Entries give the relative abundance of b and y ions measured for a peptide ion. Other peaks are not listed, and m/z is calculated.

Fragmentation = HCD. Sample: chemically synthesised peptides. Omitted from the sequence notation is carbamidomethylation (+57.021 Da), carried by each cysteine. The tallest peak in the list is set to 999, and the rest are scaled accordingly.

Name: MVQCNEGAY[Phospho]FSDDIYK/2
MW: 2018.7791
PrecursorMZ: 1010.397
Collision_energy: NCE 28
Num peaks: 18
147.113 150 y1
231.116 100 b2
310.176 310 y2
359.175 260 b3
423.260 70 y3
519.205 50 b4
538.287 180 y4
740.346 170 y6
762.291 80 b6
831.313 80 y13(2+)
887.415 390 y7
895.342 90 y14(2+)
1130.444 519 y8
1201.481 210 y9
1258.503 999 y10
1387.545 80 y11
1501.588 220 y12
1661.619 170 y13

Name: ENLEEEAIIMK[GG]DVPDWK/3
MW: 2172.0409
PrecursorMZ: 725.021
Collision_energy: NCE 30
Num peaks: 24
147.113 140 y1
244.093 340 b2
333.192 579 y2
357.177 90 b3
448.219 60 y3
486.219 40 b4
501.256 110 y7(2+)
545.272 999 y4
566.776 210 y8(2+)
623.318 160 y9(2+)
644.340 240 y5
679.860 30 y10(2+)
715.379 40 y11(2+)
744.305 30 b6
759.367 280 y6
779.900 30 y12(2+)
844.422 50 y13(2+)
928.426 50 b8
965.485 30 y15(2+)
1001.505 240 y7
1132.546 270 y8
1245.630 240 y9
1358.714 60 y10
1429.751 30 y11

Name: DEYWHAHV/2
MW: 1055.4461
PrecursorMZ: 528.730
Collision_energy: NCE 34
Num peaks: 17
118.086 100 y1
232.124 50 y4(2+)
245.077 999 b2
255.145 749 y2
325.164 130 y5(2+)
326.182 490 y3
406.696 370 y6(2+)
408.140 160 b3
463.241 649 y4
470.191 110 b7(2+)
471.217 40 y7(2+)
594.219 20 b4
649.320 509 y5
731.278 50 b5
802.315 80 b6
812.384 300 y6
939.374 30 b7

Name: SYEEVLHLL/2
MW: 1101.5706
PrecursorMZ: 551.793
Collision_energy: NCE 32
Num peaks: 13
132.102 70 y1
245.186 120 y2
251.103 899 b2
297.702 40 y5(2+)
380.145 160 b3
382.245 989 y3
495.329 390 y4
508.277 40 y8(2+)
509.188 90 b4
594.397 320 y5
723.440 450 y6
852.483 999 y7
858.399 50 b7

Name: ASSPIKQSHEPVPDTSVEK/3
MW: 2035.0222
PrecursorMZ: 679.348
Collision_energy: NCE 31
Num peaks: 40
147.113 100 y1
159.076 70 b2
246.108 10 b3
276.155 90 y2
343.161 20 b4
375.224 30 y3
388.195 180 y7(2+)
437.729 10 y8(2+)
456.245 20 b5
462.256 30 y4
468.749 280 b9(2+)
486.256 60 y9(2+)
533.270 579 b10(2+)
563.304 210 y5
581.796 180 b11(2+)
584.340 10 b6
619.307 10 y11(2+)
631.330 170 b12(2+)
678.330 70 y6
712.399 30 b7
726.852 30 y13(2+)
737.370 40 b14(2+)
775.383 999 y7
787.894 10 b15(2+)
790.899 110 y14(2+)
799.431 100 b8
831.410 30 b16(2+)
847.441 40 y15(2+)
874.452 70 y8
880.944 10 b17(2+)
895.968 200 y16(2+)
936.490 80 b9
939.484 80 y17(2+)
971.504 809 y9
983.000 30 y18(2+)
1065.532 140 b10
1100.547 40 y10
1237.606 20 y11
1261.654 60 b12
1324.638 20 y12

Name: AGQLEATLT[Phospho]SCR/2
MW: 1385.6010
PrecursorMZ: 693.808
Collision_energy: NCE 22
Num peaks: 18
129.066 50 b2
175.119 70 y1
257.124 709 b3
335.150 120 y2
370.208 420 b4
422.182 220 y3
499.251 509 b5
565.749 110 y9(2+)
570.288 310 b6
603.196 300 y4
629.779 110 y10(2+)
671.336 160 b7
716.280 300 y5
784.420 110 b8
817.327 729 y6
888.365 999 y7
1017.407 819 y8
1130.491 420 y9

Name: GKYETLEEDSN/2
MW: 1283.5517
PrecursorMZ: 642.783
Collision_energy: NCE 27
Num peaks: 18
133.061 999 y1
186.124 190 b2
220.093 440 y2
335.120 120 y3
349.187 90 b3
464.162 140 y4
478.230 250 b4
533.240 70 b9(2+)
579.277 170 b5
593.205 200 y5
692.361 280 b6
706.289 90 y6
807.337 100 y7
821.404 320 b7
950.447 190 b8
1065.474 300 b9
1099.443 60 y9
1152.505 330 b10

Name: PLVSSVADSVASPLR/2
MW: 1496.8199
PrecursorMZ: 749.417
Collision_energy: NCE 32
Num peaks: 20
175.119 60 y1
211.144 999 b2
310.213 260 b3
385.256 90 y3
397.245 110 b4
472.288 100 y4
484.277 70 b5
543.325 110 y5
583.345 20 b6
642.393 60 y6
654.382 10 b7
729.425 310 y7
769.409 20 b8
844.452 230 y8
915.489 599 y9
1014.558 220 y10
1101.590 270 y11
1188.622 689 y12
1287.690 420 y13
1400.774 60 y14